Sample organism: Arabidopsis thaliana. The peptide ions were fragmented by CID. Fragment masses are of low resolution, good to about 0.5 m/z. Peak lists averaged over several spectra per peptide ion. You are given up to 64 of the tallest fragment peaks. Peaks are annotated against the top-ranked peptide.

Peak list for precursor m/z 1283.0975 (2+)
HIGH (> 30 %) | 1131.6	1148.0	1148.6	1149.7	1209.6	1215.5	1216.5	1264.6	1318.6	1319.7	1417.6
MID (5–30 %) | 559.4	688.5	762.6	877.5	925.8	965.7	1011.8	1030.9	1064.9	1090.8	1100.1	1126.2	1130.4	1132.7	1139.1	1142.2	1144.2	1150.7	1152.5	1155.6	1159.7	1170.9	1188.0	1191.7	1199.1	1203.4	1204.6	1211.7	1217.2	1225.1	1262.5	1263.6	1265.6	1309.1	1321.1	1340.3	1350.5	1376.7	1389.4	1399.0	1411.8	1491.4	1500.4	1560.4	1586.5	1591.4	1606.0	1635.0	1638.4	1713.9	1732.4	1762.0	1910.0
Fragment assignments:
mz,ion
559.4,y5
877.5,y8 +GNF
1148.6,y11 +LAS
1263.6,y12 +D
1376.7,y13 +L
1417.6,b11
1148.0,y21-98(2+)
1762.0,b16-98
1149.7,y11 isotope
Suggested sequence: (+42.01)-MISRSYT(+79.97)N(+0.98)LLDLASGNFPVMGR
Conf.: 40%
Other contenders: (+42.01)-MISRS(+79.97)YTN(+0.98)LLDLASGNFPVMGR (prob. 30%); (+42.01)-MIS(+79.97)RSYTN(+0.98)LLDLASGNFPVMGR (prob. 20%)
Organism: Arabidopsis thaliana